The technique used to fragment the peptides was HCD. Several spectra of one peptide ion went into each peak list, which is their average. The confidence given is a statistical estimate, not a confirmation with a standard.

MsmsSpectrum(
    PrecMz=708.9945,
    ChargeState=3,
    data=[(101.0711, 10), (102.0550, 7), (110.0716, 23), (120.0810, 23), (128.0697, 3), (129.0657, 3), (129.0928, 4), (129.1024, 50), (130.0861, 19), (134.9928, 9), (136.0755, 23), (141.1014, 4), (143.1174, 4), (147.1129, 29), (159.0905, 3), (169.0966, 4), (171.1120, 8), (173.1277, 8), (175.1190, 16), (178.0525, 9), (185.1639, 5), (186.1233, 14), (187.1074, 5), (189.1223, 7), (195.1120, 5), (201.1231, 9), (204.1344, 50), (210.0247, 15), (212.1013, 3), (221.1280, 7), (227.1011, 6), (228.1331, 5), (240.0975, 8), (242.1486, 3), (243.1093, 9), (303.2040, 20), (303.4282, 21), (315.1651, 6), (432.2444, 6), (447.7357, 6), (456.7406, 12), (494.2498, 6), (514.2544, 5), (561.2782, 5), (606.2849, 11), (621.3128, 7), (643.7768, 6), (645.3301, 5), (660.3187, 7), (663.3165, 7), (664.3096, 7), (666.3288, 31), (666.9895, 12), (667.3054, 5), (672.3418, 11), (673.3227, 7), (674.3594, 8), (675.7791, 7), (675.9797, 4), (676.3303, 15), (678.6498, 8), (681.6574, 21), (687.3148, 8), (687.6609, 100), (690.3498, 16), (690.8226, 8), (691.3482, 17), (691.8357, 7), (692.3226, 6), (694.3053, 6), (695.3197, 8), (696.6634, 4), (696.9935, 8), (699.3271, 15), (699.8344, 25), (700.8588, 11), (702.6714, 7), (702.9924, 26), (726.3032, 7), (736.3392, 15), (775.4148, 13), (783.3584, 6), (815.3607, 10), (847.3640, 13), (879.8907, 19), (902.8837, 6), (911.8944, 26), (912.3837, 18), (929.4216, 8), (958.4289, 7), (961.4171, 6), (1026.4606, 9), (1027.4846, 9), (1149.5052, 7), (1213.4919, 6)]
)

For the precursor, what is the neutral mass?
Neutral mass = 3 × (m/z − 1.00728) = 2123.962 Da.

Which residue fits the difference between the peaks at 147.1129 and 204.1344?
Taking the difference yields 57.0215, in agreement with glycine (G), residue mass 57.0215.

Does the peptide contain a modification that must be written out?
The answer is yes: oxidation on M1 and oxidation on M7.

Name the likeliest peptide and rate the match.
M[+15.9949]RFGIDM[+15.9949]NTDHTLEEVGK
Chance of being right: 99%
Could also be: n/a

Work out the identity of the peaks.
ion	m/z
y1 +K	147.1129
y2 +G	204.1344
y3 +V	303.2040
y4 +E	432.2444
y5 +E	561.2782
y6 +L	674.3594
y7 +T	775.4148
y8++ +H	456.7406
y9 +D	1027.4846
y9++	514.2544
y12++ +M[+15.9949]NT	695.3197
b5	621.3128
b6 +D	736.3392
b10	1213.4919
b11++ +H	675.7791
b12++ +T	726.3032
b14++ +LE	847.3640
b15++ +E	911.8944
b16++ +V	961.4171
y1-H2O	129.1024
y1-NH3	130.0861
y2-H2O	186.1233
y2-NH3	187.1074
y8-H2O++	447.7357
y12-CH4SO++	663.3165
b6-CH4SO	672.3418
b10-CH4SO	1149.5052
b15-H2O++	902.8837
parent-CH4SO+++	687.6609
parent-H2O+++	702.9924
imm. E	102.0550
imm. H	110.0716
imm. F	120.0810
b15++ 13C	912.3837

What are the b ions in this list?
b5, b6, b10, b11, b12, b14, b15 and b16.